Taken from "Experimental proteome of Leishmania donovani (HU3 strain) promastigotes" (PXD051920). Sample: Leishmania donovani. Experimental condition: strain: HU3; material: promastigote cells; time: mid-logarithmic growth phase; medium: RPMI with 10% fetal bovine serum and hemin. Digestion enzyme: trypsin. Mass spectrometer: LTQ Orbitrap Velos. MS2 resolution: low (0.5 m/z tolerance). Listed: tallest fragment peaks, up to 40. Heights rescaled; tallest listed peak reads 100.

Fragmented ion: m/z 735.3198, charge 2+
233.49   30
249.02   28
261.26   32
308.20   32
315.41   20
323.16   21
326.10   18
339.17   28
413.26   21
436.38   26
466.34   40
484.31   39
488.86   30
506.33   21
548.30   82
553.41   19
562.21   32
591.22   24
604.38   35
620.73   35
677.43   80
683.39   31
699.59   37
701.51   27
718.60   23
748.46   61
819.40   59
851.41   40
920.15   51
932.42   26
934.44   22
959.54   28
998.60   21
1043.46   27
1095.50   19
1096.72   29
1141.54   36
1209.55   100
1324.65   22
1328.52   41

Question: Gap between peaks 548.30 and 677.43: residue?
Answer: A residue mass of 129.04, that of glutamate (E), matches the observed gap of 129.13.

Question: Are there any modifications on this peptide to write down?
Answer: Yep: carbamidomethylation on C4.

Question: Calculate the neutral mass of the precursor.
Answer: 1468.625 Da, calculated as (m/z − 1.00728) × 2.

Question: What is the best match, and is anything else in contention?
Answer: LFDC[+57.0215]DAAESAENK (99%)

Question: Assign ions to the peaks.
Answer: y2 or b2 (261.26); y6^2+ (339.17); y5 (548.30); y6 (677.43); y7 (748.46); y8 (819.40); y9 (934.44); y11 (1209.55)

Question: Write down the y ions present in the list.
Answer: y5, y6, y7, y8, y9 and y11.

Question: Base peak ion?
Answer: The peak at m/z 1209.55 belongs to y11, i.e. the last 11 residues (DCDAAESAENK), charge 1+.

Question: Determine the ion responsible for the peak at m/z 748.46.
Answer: That's y7 at m/z 748.46, in other words the last 7 residues (AESAENK), charge 1+.

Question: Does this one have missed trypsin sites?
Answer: None present.